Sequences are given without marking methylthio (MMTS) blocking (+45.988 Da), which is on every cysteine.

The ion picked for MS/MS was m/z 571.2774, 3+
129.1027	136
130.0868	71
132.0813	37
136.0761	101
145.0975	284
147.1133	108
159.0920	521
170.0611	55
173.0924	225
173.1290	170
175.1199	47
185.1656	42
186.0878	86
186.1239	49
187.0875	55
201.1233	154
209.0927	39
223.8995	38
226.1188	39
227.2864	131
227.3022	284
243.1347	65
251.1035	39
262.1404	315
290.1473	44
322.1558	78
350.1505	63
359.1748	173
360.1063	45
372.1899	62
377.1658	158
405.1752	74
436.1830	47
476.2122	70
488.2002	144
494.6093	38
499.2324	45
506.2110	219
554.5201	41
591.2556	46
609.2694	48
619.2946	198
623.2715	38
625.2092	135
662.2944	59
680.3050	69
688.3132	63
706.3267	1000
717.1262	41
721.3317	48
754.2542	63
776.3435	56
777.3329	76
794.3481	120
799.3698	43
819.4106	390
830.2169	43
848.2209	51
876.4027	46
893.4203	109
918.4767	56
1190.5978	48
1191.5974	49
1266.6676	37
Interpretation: TAWYSANVLSLEDDK (0.99)
Elemental formula: C76H114N18O27 | Intensity explained: 76% | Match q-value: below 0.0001 | Measured neutral mass: 1710.810 Da
Fragment matches: 147.1133 [y1 +K] | 262.1404 [y2 +D] | 377.1658 [y3 +D] | 506.2110 [y4 +E] | 619.2946 [y5 +L] | 706.3267 [y6 +S] | 819.4106 [y7 +L] | 918.4767 [y8 +V] | 1190.5978 [y11 +SAN] | 173.0924 [b2 +TA] | 359.1748 [b3 +W] | 609.2694 [b5 +YS] | 680.3050 [b6 +A] | 794.3481 [b7 +N] | 893.4203 [b8 +V] | 129.1027 [y1-H2O] | 130.0868 [y1-NH3] | 488.2002 [y4-H2O] | 688.3132 [y6-H2O] | 591.2556 [b5-H2O] | 662.2944 [b6-H2O] | 776.3435 [b7-H2O] | 145.0975 [a2] | 173.1290 [internal LS-CO] | 186.0878 [internal AN] | 201.1233 [internal LS] | 243.1347 [internal LE] | 251.1035 [internal YS] | 322.1558 [internal WY-CO] | 350.1505 [internal WY] | 360.1063 [internal EDD] | 372.1899 [internal SANV] | 436.1830 [internal YSAN] | 136.0761 [imm. Y] | 159.0920 [imm. W] | 1191.5974 [y11 iso1]

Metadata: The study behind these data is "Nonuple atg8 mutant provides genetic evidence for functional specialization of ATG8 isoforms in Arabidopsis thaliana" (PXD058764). Organism of origin: Arabidopsis thaliana. Experimental condition: strain: Col-0; material: seedlings, 7-day-old; extract: streptavidin pull-down of biotinylated proteins, on-bead trypsin digest. The proteins underwent trypsin digestion. Acquisition details: instrument Orbitrap Exploris 480, fragmentation HCD.